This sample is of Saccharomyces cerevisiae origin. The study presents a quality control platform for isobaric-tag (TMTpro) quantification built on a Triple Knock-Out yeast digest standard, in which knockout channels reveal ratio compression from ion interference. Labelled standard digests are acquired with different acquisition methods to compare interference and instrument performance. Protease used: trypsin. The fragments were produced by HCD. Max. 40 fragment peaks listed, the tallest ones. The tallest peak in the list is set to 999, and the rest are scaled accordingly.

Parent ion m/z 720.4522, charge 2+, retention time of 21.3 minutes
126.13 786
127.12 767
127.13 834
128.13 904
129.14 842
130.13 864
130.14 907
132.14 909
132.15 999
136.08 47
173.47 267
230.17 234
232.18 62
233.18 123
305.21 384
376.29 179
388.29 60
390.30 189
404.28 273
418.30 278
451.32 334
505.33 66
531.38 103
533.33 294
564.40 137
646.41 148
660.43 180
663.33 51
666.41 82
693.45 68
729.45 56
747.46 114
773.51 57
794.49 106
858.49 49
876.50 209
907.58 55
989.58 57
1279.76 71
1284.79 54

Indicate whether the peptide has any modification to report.
Yes, this peptide has an iTRAQ 8-plex tag on the N-terminus and an iTRAQ 8-plex tag on K7.

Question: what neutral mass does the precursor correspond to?
In daltons, 1438.890, from (m/z − 1.00728) × 2.

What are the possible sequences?
1. [+304.2054]-VELTEIK[+304.2054] (near certain, 99%)

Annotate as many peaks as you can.
cleaved tag	305.21
y1	451.32
b2	533.33
b1	404.28
b5	876.50
a1	376.29
b3	646.41
y2	564.40
b4	747.46
y4	794.49
y3	693.45
a2	505.33
b6	989.58
b4-H2O	729.45
y5	907.58
b5-H2O	858.49